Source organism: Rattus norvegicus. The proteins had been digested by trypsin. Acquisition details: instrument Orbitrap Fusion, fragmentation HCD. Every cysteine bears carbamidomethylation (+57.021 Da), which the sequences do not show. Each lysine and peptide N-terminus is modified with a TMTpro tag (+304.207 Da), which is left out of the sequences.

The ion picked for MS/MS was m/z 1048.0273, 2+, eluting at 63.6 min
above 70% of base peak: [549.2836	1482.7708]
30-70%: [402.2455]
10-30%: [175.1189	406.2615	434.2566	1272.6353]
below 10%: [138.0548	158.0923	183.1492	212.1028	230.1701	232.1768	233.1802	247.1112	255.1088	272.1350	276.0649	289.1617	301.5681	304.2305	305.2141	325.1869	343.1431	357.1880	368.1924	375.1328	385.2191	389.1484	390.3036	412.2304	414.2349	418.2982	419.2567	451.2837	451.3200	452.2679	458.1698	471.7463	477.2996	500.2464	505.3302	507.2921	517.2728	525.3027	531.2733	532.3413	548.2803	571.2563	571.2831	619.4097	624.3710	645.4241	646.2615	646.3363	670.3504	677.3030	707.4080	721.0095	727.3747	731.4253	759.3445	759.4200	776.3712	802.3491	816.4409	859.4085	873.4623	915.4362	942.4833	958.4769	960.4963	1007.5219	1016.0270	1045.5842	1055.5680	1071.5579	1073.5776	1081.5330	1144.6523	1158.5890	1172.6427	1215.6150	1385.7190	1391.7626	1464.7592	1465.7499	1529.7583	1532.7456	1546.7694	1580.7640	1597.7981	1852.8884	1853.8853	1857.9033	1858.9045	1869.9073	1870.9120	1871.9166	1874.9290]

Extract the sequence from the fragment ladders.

The precursor m/z of 1048.0273 at charge 2+ translates to a neutral mass of 2094.040 Da.

y series (read from the C-terminus; start 19.018, water plus a proton):
y1 175.1189: +156.1011 = R
y2 289.1617: +114.0428 = N
y3 402.2455: +113.0838 = L/I
y4 517.2728: +115.0273 = D
y5 677.3030: +160.0302 = C(+57.02)
y6 776.3712: +99.0682 = V
y 1546.7694: +770.3982 = a gap (residues unknown)
What remains between the final y ion and the whole peptide (MH+)? 548.28 = a gap consistent with D + E, or M(+15.99) + P, after taking off the terminal +304.21

b ions in order from the N-terminus, measured from a proton (1.007):
b1 434.2566: +433.2493 = E with the terminal +304.21
b2 549.2836: +115.0270 = D
b3 646.3363: +97.0527 = P
b4 759.4200: +113.0837 = L/I
b5 816.4409: +57.0209 = G
b6 873.4623: +57.0214 = G
b7 960.4963: +87.0340 = S
b8 1073.5776: +113.0813 = L/I
b9 1172.6427: +99.0651 = V

From b 1172.6427, y 776.3712 and the neutral mass: 147.04 = M(+15.99)

The matching peptide is EDPLGGSLVM(+15.99)VCDINR; 2094.041 Da is its calculated mass. Caveat: nothing in these steps tells L from I.

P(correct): 99%
Marked peaks: 158.0923 = y1-17; 175.1189 = y1; 247.1112 = VM(+15.99) internal; 272.1350 = y2-17; 276.0649 = CD internal; 289.1617 = y2; 305.2141 = whole tag; 325.1869 = PLGG internal; 375.1328 = VCD internal; 385.2191 = y3-17; 389.1484 = CDI internal; 402.2455 = y3; 406.2615 = a1; 434.2566 = b1; 500.2464 = y4-17; 517.2728 = y4; 525.3027 = PLGGSL internal; 531.2733 = b2-18; 549.2836 = b2; 646.3363 = b3; 677.3030 = y5; 731.4253 = a4; 759.3445 = y6-17; 759.4200 = b4; 776.3712 = y6; 816.4409 = b5; 859.4085 = y7-64; 873.4623 = b6; 942.4833 = b7-18; 958.4769 = y8-64; 960.4963 = b7; 1016.0270 = precursor-64^2; 1045.5842 = a8; 1055.5680 = b8-18; 1071.5579 = y9-64; 1073.5776 = b8; 1144.6523 = a9; 1158.5890 = y10-64; 1172.6427 = b9; 1215.6150 = y11-64; 1272.6353 = y12-64; 1385.7190 = y13-64; 1482.7708 = y14-64; 1546.7694 = y14; 1597.7981 = y15-64